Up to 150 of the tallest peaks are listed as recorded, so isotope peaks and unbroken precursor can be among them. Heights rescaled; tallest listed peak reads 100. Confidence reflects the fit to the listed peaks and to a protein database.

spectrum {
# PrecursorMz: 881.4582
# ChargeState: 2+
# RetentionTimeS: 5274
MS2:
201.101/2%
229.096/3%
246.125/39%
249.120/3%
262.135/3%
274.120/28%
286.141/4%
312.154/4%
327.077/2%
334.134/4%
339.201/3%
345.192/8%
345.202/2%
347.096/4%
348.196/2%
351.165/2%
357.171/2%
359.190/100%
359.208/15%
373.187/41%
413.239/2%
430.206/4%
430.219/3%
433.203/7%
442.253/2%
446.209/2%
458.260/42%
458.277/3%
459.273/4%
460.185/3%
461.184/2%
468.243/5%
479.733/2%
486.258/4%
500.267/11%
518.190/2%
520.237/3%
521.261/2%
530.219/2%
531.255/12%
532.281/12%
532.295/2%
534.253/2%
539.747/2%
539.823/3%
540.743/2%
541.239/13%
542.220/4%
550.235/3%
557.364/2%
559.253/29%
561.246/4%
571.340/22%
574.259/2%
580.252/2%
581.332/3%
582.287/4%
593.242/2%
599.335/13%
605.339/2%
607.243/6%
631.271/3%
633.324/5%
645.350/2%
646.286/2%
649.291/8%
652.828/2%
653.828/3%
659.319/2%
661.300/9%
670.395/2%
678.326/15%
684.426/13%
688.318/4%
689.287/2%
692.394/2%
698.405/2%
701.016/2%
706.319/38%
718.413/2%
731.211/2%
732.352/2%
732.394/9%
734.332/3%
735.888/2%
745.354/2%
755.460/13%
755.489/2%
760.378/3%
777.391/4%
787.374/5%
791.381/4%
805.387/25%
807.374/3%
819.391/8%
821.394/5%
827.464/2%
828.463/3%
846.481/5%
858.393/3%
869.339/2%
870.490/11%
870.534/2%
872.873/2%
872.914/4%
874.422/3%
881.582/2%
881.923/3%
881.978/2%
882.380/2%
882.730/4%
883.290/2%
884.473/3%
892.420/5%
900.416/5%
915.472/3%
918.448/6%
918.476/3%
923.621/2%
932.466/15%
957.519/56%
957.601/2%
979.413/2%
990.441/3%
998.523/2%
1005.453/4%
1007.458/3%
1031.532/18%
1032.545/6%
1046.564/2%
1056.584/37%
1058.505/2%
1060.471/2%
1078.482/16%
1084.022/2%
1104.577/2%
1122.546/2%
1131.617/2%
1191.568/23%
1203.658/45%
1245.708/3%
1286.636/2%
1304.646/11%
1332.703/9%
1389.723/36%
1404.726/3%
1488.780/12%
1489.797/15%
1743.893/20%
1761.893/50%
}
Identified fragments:
mz,ion
246.125,a2
262.135,y2
274.120,b2
286.141,int(VGE)
312.154,int(VPD)
345.192,a3
359.190,y3
373.187,b3
413.239,int(DALL)
430.206,b4
433.203,int(VGEF)
458.260,y4
531.255,a5
541.239,b5-H2O
559.253,b5
571.340,y5
678.326,a6
684.426,y6
688.318,b6-H2O
706.319,b6
735.888,y14-H2O++
755.460,y7
777.391,a7
787.374,b7-H2O
805.387,b7
870.490,y8
874.422,b8-H2O
892.420,b8
957.519,y9
1007.458,b9
1056.584,y10
1060.471,b10-H2O
1078.482,b10
1191.568,b11
1203.658,y11
1286.636,b12-H2O
1304.646,b12
1332.703,y12
1389.723,y13
1488.780,y14
1761.893,precursor
Ranked matches:
1. C[Carbamidomethyl]LVGEFVSDALLVPDK (prob. 99%)
Chemical formula: C79H128N18O25S
Monoisotopic mass: 1760.9019 Da
Precursor error: -0.0 ppm
Matched intensity: 66%
Bond coverage: 13 of 15
Observed mass: 1760.902 Da
Order not shown by the fragments: C1-L2, D15-K16

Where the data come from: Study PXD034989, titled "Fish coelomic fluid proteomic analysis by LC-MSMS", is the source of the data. Proteolysis: trypsin. The peptides were measured on timsTOF Pro.